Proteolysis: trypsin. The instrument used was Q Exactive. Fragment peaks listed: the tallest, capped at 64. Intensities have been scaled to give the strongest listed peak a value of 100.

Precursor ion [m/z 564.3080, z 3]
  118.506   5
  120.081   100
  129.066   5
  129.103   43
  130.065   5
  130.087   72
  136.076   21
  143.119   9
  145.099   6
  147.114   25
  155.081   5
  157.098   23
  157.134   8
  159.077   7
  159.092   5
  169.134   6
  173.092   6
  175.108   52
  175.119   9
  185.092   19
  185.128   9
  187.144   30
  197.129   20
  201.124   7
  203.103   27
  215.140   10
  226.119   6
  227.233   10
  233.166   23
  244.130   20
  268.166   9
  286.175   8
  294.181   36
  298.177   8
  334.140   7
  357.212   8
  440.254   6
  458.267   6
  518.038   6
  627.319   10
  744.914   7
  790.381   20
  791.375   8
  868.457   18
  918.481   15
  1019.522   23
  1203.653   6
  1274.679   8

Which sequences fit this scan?
TTLTAAITKYFGEFK
Match confidence: 0.99

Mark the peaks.
120.08 Imm-F, 129.10 y1-H2O, 130.09 y1-NH3, 136.08 Imm-Y, 145.10 int TA-CO, 147.11 y1, 155.08 int TA-H2O, 157.13 int AI-CO, 173.09 int TA, 175.11 a2, 185.09 b2-H2O, 185.13 int AI, 187.14 int TL-CO, 197.13 int TL-H2O, 203.10 b2, 215.14 int TL, 226.12 int TAA-H2O, 244.13 int TAA, 268.17 int LTA-H2O, 286.18 int LTA, 294.18 y2, 298.18 b3-H2O, 334.14 int FGE, 357.21 int LTAA, 627.32 y5, 744.91 y13++, 790.38 y6, 918.48 y7, 1019.52 y8, 1203.65 y10, 1274.68 y11

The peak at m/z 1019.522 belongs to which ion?
The peak at m/z 1019.522 comes from y8, that is, the last 8 residues (TKYFGEFK), charge 1+.

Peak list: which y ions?
y1, y2, y5, y6, y7, y8, y10, y11 and y13.